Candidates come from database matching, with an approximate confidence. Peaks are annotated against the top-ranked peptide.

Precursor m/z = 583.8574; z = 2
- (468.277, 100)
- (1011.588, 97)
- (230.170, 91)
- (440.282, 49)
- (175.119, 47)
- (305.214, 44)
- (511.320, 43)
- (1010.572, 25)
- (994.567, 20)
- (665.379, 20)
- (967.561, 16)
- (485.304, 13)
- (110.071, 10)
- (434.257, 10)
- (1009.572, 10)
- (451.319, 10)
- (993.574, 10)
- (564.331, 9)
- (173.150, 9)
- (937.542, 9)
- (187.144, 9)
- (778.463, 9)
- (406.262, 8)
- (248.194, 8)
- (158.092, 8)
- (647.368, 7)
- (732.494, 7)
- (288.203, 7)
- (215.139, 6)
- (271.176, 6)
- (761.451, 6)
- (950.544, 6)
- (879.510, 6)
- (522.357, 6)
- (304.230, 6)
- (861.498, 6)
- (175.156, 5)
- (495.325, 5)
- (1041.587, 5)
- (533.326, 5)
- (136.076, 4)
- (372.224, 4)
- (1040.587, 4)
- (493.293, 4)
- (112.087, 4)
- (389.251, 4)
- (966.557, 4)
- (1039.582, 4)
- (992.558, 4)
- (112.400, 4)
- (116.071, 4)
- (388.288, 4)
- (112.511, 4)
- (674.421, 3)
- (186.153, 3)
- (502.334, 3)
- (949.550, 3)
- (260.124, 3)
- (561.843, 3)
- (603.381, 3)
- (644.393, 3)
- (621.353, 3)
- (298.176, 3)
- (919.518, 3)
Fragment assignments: y(1) (175.119) | y(2) (288.203) | y(3) (389.251) | y(4) (502.334) | y(5) (603.381) | y(6) (674.421) | y(7) (761.451) | b(1) (406.262) | b(2) (493.293) | b(3) (564.331) | b(4) (665.379) | b(5) (778.463) | b(6) (879.510) | y(1)-NH3 (158.092) | y(2)-NH3 (271.176) | y(3)-NH3 (372.224) | y(4)-NH3 (485.304) | b(4)-H2O (647.368) | b(6)-H2O (861.498) | int SAT (260.124) | imm. R-NH3 (112.087) | cleaved tag (305.214)
Best hit: [TMTpro]-TSATLTIR, 99%
Chemical formula: C44[13C]7H92N12[15N]2O16
Calculated monoisotopic mass: 1165.6991 Da
Matched intensity: 26%
Cleavages seen: 7 of 7
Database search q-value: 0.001
From protein: Obscurin (OBSCN, Q5VST9)
Protein positions: 3527-3534
Organism: Homo sapiens
Precursor neutral mass: 1165.700 Da

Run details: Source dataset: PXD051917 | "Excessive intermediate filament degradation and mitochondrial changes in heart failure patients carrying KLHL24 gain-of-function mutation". The sample was obtained from Homo sapiens. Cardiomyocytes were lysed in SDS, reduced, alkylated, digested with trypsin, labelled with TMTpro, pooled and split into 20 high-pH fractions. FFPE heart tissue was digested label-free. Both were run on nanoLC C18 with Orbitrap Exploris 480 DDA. The digest was prepared with trypsin. Precursors were fragmented using HCD; instrument: Orbitrap Exploris 480.